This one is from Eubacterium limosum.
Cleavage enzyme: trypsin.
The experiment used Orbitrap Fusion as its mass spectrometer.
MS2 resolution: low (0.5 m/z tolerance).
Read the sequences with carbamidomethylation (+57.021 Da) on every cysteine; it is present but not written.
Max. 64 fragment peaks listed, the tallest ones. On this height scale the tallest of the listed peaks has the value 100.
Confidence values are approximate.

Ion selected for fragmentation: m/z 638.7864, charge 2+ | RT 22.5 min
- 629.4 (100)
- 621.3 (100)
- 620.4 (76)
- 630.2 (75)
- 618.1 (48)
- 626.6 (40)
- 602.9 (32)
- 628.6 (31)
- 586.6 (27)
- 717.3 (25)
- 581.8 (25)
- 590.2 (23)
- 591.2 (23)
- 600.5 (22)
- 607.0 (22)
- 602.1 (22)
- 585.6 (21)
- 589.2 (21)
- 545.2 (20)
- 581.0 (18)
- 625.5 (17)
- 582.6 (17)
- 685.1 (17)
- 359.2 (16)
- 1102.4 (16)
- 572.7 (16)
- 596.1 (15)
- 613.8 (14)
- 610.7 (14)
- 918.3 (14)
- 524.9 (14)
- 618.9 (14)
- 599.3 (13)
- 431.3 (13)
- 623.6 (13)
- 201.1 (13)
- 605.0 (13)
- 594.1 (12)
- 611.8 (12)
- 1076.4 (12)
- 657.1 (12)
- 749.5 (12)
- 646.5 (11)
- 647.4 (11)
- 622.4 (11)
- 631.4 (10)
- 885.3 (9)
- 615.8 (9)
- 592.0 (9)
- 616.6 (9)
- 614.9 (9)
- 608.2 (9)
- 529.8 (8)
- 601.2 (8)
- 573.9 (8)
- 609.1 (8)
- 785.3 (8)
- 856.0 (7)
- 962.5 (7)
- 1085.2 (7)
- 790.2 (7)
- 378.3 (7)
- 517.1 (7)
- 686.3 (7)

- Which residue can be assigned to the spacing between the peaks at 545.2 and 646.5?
  A difference of 101.3 is observed; it matches threonine (T), residue mass 101.0.

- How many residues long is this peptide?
  12 residues long.

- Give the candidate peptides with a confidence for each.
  {"AEDDEATADAIR": "99%"}

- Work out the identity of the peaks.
  b2 at 201.1, y3 at 359.2, b4 at 431.3, y5 at 545.2, parent-H2O 2+ at 629.4, y6 at 646.5, y7 at 717.3, b8-H2O at 785.3, b9 at 918.3, y10 at 1076.4, b11 at 1102.4

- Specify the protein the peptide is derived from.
  Uncharacterized protein (B2M23_09860, A0AAC9QTX0), residues 91 to 102.

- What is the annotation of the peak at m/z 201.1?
  m/z 201.1 is labelled b2, which refers to the first 2 residues (AE), charge 1+.